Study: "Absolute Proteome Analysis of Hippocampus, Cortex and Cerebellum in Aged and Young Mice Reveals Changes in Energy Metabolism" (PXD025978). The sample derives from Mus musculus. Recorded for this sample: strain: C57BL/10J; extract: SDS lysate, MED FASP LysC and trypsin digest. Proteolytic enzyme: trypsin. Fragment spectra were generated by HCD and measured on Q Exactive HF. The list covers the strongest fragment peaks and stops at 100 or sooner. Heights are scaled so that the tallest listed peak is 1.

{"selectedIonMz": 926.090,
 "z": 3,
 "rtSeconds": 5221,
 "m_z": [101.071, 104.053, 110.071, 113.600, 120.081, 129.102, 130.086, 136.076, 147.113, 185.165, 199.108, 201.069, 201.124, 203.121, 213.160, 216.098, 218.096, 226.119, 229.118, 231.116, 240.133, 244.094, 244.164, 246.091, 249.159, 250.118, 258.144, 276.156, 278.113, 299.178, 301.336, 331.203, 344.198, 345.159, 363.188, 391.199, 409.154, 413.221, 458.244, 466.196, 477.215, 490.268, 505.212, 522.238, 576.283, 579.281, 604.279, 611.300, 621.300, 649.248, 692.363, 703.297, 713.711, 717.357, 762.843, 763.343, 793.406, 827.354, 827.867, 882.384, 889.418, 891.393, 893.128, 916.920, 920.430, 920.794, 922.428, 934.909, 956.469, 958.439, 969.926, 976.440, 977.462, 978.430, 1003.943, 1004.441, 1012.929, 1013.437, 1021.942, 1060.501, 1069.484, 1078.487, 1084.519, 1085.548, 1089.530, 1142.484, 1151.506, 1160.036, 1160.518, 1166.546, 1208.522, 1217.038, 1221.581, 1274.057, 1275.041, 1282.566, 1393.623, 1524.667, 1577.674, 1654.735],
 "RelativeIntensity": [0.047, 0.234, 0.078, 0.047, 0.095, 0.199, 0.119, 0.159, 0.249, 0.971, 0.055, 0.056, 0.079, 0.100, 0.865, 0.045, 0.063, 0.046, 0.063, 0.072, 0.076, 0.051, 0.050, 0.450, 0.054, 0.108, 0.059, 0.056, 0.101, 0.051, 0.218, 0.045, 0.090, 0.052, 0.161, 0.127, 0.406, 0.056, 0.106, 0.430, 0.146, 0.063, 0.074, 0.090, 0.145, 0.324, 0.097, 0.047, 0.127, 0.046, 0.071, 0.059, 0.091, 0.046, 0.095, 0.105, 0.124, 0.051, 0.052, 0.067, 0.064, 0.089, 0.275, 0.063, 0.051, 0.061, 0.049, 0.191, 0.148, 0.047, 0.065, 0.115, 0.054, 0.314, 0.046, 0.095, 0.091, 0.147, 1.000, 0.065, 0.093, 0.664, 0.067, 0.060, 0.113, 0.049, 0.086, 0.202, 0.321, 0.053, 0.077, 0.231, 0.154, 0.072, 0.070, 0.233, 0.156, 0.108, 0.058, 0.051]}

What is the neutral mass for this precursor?
Taking the proton mass 1.00728 off the m/z and then multiplying by 3 gives 2775.248 Da.

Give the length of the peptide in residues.
Its length is 24 residues.

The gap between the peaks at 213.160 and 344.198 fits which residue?
Observed difference: 131.038. Matching residue: methionine (M). Residue mass: 131.040.

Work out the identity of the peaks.
147.113 -> y1+ +K | 276.156 -> y2+ +E | 363.188 -> y3+ +S | 466.196 -> y4+ +C | 579.281 -> y5+ +I | 692.363 -> y6+ +I | 793.406 -> y7+ +T | 956.469 -> y8+ +Y | 1084.519 -> y9+ +Q | 1221.581 -> y10+ +H | 611.300 -> y10++ | 1393.623 -> y12+ +GD | 1524.667 -> y13+ +M | 762.843 -> y13++ | 827.354 -> y14++ +E | 891.393 -> y15++ +Q | 934.909 -> y16++ +S | 978.430 -> y17++ +S | 1021.942 -> y18++ +S | 1078.487 -> y19++ +L | 1160.036 -> y20++ +Y | 1217.038 -> y21++ +N | 1282.566 -> y22++ +M | 213.160 -> b2+ +LV | 344.198 -> b3+ +M | 458.244 -> b4+ +N | 621.300 -> b5+ +Y | 129.102 -> y1-H2O+ | 130.086 -> y1-NH3+ | 258.144 -> y2-H2O+ | 882.384 -> y15-H2O++ | 969.926 -> y17-NH3++ | 1012.929 -> y18-H2O++ | 1013.437 -> y18-NH3++ | 1069.484 -> y19-H2O++ | 1151.506 -> y20-NH3++ | 1208.522 -> y21-NH3++ | 1274.057 -> y22-NH3++ | 604.279 -> b5-NH3+ | 717.357 -> b6-NH3+ | 977.462 -> b9-H2O+ | 185.165 -> a2+ | 920.430 -> p-NH3+++ | 201.124 -> int. LS | 203.121 -> int. VM-CO | 216.098 -> int. SQ | 218.096 -> int. MN-CO | 231.116 -> int. VM | 246.091 -> int. MN | 250.118 -> int. NY-CO | 278.113 -> int. NY | 345.159 -> int. VMN | 391.199 -> int. NYL | 409.154 -> int. MNY | 522.238 -> int. MNYL | 101.071 -> Imm-Q | 104.053 -> Imm-M | 110.071 -> Imm-H | 136.076 -> Imm-Y | 763.343 -> y13++ 13C

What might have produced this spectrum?
LVMNYLSSSQEMGDHQYTIICSEK
Estimated confidence: 0.99
Also possible: none in contention

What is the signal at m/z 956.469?
m/z 956.469 is y8+: the last 8 residues (YTIICSEK), charge 1+.

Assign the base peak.
m/z 1021.942 is identified as y18++, representing the last 18 residues (SSSQEMGDHQYTIICSEK), charge 2+.